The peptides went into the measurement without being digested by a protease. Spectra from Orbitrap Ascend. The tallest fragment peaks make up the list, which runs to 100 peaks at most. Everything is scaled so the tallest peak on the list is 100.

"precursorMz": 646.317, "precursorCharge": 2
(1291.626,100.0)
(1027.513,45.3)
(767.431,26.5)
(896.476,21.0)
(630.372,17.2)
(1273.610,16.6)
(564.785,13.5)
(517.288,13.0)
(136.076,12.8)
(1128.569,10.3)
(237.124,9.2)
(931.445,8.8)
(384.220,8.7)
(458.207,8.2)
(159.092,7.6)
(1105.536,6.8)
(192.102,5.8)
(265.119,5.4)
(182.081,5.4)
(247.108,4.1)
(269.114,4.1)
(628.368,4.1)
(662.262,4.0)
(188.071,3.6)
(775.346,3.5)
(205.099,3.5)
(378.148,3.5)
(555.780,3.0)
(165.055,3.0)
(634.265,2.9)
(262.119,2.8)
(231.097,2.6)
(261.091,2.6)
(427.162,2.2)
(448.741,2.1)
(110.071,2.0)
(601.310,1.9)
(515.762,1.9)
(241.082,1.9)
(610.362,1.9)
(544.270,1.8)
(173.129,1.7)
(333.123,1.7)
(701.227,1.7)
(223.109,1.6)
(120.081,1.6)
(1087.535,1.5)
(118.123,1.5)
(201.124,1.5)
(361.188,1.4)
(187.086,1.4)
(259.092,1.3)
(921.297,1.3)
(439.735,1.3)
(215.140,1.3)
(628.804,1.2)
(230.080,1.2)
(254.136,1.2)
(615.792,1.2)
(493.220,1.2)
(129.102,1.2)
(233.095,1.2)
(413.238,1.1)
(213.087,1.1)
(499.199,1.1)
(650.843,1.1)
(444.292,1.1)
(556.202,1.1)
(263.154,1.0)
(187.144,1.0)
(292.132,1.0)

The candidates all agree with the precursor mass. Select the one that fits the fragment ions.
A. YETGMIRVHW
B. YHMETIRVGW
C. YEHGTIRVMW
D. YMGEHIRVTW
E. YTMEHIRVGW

YTMEHIRVGW, candidate E.

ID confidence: 99%
Peak identities: y1+ at 205.10, y2+ at 262.12, y3+ at 361.19, y4+ at 517.29, y5+ at 630.37, y6+ at 767.43, y6++ at 384.22, y7+ at 896.48, y7++ at 448.74, y8+ at 1027.51, y9+ at 1128.57, y9++ at 564.79, b2+ at 265.12, b5+ at 662.26, b6+ at 775.35, b7+ at 931.45, b8++ at 515.76, b9+ at 1087.54, b9++ at 544.27, y1-H2O+ at 187.09, y7-H2O++ at 439.74, y9-H2O++ at 555.78, b2-H2O+ at 247.11, b3-H2O+ at 378.15, a2+ at 237.12, a5+ at 634.27, p+ at 1291.63, internal-TM at 233.10, internal-ME at 261.09, internal-TMEH at 499.20, imm. H at 110.07, imm. Y at 136.08, imm. W at 159.09